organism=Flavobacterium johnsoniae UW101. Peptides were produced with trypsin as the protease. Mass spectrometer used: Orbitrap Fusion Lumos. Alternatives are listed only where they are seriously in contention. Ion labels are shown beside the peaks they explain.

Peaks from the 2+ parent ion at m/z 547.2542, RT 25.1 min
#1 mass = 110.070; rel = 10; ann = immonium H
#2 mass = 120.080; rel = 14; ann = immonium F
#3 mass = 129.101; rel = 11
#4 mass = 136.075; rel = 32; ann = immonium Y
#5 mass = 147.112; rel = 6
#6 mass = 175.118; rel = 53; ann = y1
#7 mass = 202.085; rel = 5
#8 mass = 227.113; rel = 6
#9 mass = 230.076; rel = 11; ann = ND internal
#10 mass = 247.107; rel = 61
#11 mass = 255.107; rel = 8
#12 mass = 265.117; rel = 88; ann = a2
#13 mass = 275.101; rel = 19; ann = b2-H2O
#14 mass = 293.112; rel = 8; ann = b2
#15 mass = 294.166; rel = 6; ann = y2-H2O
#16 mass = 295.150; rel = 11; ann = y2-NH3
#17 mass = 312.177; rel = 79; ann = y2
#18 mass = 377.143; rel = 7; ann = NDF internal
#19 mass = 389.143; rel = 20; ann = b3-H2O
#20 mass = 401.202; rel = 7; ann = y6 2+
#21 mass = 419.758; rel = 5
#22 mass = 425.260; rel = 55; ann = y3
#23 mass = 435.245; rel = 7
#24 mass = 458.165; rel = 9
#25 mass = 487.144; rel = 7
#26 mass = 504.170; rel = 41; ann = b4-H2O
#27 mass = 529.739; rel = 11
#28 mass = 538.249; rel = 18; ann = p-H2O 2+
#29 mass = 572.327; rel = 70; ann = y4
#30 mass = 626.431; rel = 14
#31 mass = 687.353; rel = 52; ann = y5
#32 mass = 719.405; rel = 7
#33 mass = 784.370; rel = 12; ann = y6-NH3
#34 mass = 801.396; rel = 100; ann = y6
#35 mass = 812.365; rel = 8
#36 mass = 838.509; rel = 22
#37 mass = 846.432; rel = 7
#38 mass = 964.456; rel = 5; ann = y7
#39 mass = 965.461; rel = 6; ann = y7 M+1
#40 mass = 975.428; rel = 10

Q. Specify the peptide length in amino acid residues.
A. It contains 8 residues.

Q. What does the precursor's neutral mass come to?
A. 1092.494 Da, found by subtracting 1.00728 from the m/z and multiplying the difference by 2.

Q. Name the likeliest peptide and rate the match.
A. EYNDFIHR
Probability correct: 99%

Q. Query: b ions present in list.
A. b2.